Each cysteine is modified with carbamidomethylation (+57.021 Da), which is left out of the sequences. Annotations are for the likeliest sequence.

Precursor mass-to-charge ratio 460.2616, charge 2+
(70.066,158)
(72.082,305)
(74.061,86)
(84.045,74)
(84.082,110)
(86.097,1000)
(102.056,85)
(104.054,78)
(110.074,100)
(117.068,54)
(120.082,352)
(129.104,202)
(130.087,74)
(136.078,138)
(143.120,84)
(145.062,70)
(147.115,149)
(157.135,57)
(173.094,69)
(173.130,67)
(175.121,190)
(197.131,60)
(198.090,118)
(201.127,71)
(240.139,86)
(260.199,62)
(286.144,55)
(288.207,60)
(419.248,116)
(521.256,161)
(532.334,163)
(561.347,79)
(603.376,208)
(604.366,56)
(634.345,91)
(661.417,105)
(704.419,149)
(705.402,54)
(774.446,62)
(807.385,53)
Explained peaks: 175.121 y1; 288.207 y2; 419.248 y3; 532.334 y4; 603.376 y5; 704.419 y6; 145.062 b2; 198.090 b3-18; 117.068 a2; 173.094 internal AT; 74.061 T immonium; 86.097 L/I immonium; 104.054 M immonium
Candidate peptides:
  GSATALMIR (confidence 99%)
Mods: none
Theoretical neutral mass: 918.4957 Da
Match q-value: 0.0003
Protein match: Small ribosomal subunit protein uS2m (MRPS2, Q9Y399)
Species: Homo sapiens
Measured neutral mass: 918.509 Da
Peptide ends: one end was not made by the enzyme
Stretches of unproven order: G1-S2

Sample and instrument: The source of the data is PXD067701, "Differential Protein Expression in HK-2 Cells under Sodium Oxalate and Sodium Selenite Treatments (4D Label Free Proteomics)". Sample species: Homo sapiens. Sample details: strain: HK-2; material: cells. Digestion of the proteins employed trypsin. Data were collected with HCD fragmentation on Q Exactive.